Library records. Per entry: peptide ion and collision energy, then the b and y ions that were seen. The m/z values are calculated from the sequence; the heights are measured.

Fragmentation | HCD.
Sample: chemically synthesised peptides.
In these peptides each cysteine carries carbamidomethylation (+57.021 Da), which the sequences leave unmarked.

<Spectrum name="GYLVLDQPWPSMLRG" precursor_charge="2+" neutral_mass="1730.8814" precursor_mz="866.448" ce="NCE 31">
<x>221.0921 232.1404 334.1761 345.2245 433.2445 472.2446 476.2650 546.3286 563.2970 660.3497 661.3555 789.4141 846.4291 943.4818 1071.5404 1072.5463 1186.5674 1299.6514 1398.7198</x>
<abundance>260 30 729 50 190 30 20 50 50 410 90 30 70 999 330 130 410 370 80</abundance>
<annotation>"b2" "y2" "b3" "y3" "b4" "y8++" "y4" "b5" "y5" "y6" "b6" "b7" "y7" "y8" "y9" "b9" "y10" "y11" "y12"</annotation>
</Spectrum>

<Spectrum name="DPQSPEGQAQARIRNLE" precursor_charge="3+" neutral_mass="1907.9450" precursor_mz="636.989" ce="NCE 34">
<x>148.0604 213.0870 261.1445 341.1456 428.1776 531.2885 535.8069 599.8362 628.3469 644.3726 692.8682 741.3946 784.9106 848.9399</x>
<abundance>50 90 10 90 70 10 30 10 240 10 110 999 679 150</abundance>
<annotation>"y1" "b2" "y2" "b3" "b4" "y4" "y9++" "y10++" "y11++" "y5" "y12++" "y13++" "y14++" "y15++"</annotation>
</Spectrum>

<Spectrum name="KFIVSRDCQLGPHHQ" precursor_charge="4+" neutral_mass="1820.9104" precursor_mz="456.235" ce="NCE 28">
<x>147.0764 259.6271 276.1707 284.1353 288.1379 344.6799 378.8623 389.2547 421.1942 478.5616 503.7606 516.2563 518.2470 559.2877 565.2791 567.7899 575.2685 624.3319 652.8427 667.8046 688.3525 717.3387 769.8984 773.8808</x>
<abundance>406 219 62 312 219 62 31 94 156 125 406 406 500 500 624 937 749 62 62 312 125 999 250 125</abundance>
<annotation>"y1" "y4++" "b2" "y2" "y5++" "y6++" "b9+++" "b3" "y3" "y12+++" "b8++" "y13+++" "y4" "b14+++" "y14+++" "b9++" "y5" "b10++" "b11++" "y11++" "y6" "y12++" "b13++" "y13++"</annotation>
</Spectrum>

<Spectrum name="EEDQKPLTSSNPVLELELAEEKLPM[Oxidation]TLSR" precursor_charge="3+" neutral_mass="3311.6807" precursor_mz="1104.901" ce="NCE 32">
<x>175.1190 259.0925 262.1510 360.6891 374.1194 375.2350 476.2827 481.2786 502.1780 615.2858 623.3181 630.2729 645.8397 663.8123 702.3818 713.3464 720.3709 766.9031 769.8885 823.4451 833.4550 840.4098 887.9664 890.9518 941.4575 944.5084 955.4731 961.5499 1042.5690 1090.5925 1143.1064 1186.6226 1219.6351 1229.5645 1237.1464 1290.6722 1293.6884 1342.2147 1403.7562 1425.6857 1532.7988 1538.7697 1645.8829 1774.9255 1888.0096 1909.9390</x>
<abundance>118 176 103 29 103 44 73 59 250 73 44 132 73 73 88 73 999 44 59 44 353 59 44 44 103 29 44 220 73 176 44 73 235 176 73 250 44 426 176 44 147 44 73 59 44 29</abundance>
<annotation>"y1" "b2" "y2" "y6++" "b3" "y3" "y4" "y8++" "b4" "b11++" "y5" "b5" "y11++" "b12++" "y12++" "b13++" "y6" "y13++" "b14++" "y14++" "y7" "b7" "y15++" "b16++" "b8" "y16++" "b17++" "y8" "y18++" "y9" "y20++" "y21++" "y10" "b11" "y22++" "y11" "y23++" "y24++" "y12" "b13" "y13" "b14" "y14" "y15" "y16" "b17"</annotation>
</Spectrum>

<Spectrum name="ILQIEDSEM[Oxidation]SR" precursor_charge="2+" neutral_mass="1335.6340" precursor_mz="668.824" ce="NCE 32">
<x>175.1190 227.1754 262.1510 313.1341 355.2340 409.1864 468.3181 538.2290 555.7402 612.2823 625.2610 740.2880 869.3306 982.4146 1110.4731 1223.5573</x>
<abundance>130 430 80 20 649 120 20 150 20 80 440 549 999 999 460 90</abundance>
<annotation>"y1" "b2" "y2" "y5++" "b3" "y3" "b4" "y4" "y9++" "y10++" "y5" "y6" "y7" "y8" "y9" "y10"</annotation>
</Spectrum>

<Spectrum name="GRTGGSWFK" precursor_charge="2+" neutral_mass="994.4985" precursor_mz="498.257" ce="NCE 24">
<x>147.1128 214.1299 294.1812 351.6695 425.2037 480.2605 516.2525 681.3355 702.3318 782.3832 849.4002</x>
<abundance>589 50 340 120 100 110 140 60 889 130 999</abundance>
<annotation>"y1" "b2" "y2" "b7++" "b8++" "y3" "b6" "y6" "b7" "y7" "b8"</annotation>
</Spectrum>

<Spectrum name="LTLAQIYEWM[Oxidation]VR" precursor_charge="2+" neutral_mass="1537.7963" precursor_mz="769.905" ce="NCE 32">
<x>175.1190 215.1390 274.1874 328.2231 399.2602 421.2228 450.2076 527.3188 607.3021 640.4028 736.3447 899.4080 932.5088 1012.4921 1140.5507 1211.5878 1324.6719</x>
<abundance>250 619 100 200 230 150 20 210 380 30 360 999 10 529 390 290 80</abundance>
<annotation>"y1" "b2" "y2" "b3" "b4" "y3" "y6++" "b5" "y4" "b6" "y5" "y6" "b8" "y7" "y8" "y9" "y10"</annotation>
</Spectrum>

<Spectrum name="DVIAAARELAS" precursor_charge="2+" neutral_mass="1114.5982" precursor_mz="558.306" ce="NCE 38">
<x>106.0499 177.0870 215.1026 328.1867 399.2238 470.2609 575.3148 646.3519 717.3890 788.4261 826.4418 901.5101 939.5258 1010.5629</x>
<abundance>100 100 699 240 70 30 70 230 599 999 160 340 60 20</abundance>
<annotation>"y1" "y2" "b2" "b3" "b4" "b5" "y5" "y6" "y7" "y8" "b8" "y9" "b9" "b10"</annotation>
</Spectrum>